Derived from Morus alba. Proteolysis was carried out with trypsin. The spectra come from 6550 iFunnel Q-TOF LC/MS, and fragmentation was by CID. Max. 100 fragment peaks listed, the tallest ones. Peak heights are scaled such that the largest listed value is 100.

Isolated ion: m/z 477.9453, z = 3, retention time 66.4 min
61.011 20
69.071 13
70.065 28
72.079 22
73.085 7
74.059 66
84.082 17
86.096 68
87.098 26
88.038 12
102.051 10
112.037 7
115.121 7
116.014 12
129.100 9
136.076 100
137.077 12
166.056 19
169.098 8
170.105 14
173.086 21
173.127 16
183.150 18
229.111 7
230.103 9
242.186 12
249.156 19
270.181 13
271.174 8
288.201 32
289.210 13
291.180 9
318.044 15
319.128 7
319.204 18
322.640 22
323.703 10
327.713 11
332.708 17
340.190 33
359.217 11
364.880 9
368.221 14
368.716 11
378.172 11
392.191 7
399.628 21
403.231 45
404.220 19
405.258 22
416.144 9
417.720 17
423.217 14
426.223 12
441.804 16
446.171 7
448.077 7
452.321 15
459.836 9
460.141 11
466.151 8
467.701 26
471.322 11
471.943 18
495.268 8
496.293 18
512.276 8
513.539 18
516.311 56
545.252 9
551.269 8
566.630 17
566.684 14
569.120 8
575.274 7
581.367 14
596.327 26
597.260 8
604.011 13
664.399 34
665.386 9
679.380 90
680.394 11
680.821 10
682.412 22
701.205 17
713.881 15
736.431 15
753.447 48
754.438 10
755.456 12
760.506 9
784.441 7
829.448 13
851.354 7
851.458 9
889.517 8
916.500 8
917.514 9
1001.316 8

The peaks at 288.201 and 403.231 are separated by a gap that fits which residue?
Here the gap is 115.030, a match for aspartate (D) with its residue mass of 115.027.

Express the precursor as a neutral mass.
It is 1430.814 Da, since (m/z − 1.00728) × 3 gives that value.

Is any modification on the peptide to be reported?
No, there is none to report.

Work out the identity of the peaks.
| m/z | ion |
|---|---|
| 288.201 | y2 +IR |
| 403.231 | y3 +D |
| 516.311 | y4 +L |
| 679.380 | y5 +Y |
| 340.190 | y5²⁺ |
| 851.458 | y7 +TA |
| 242.186 | b2 +KL |
| 452.321 | b4 +PL |
| 581.367 | b5 +E |
| 682.412 | b6 +T |
| 753.447 | b7 +A |
| 916.500 | b8 +Y |
| 271.174 | y2-NH3 |
| 417.720 | y7-NH3²⁺ |
| 664.399 | b6-H2O |
| 665.386 | b6-NH3 |
| 332.708 | b6-H2O²⁺ |
| 736.431 | b7-NH3 |
| 368.221 | b7-H2O²⁺ |
| 368.716 | b7-NH3²⁺ |
| 471.943 | prec-H2O³⁺ |
| 70.065 | imm. P |
| 74.059 | imm. T |
| 84.082 | imm. K-NH3 |
| 86.096 | imm. L/I |
| 88.038 | imm. D |
| 136.076 | imm. Y |

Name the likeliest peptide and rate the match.
KLPLETAYLDIR (near certain)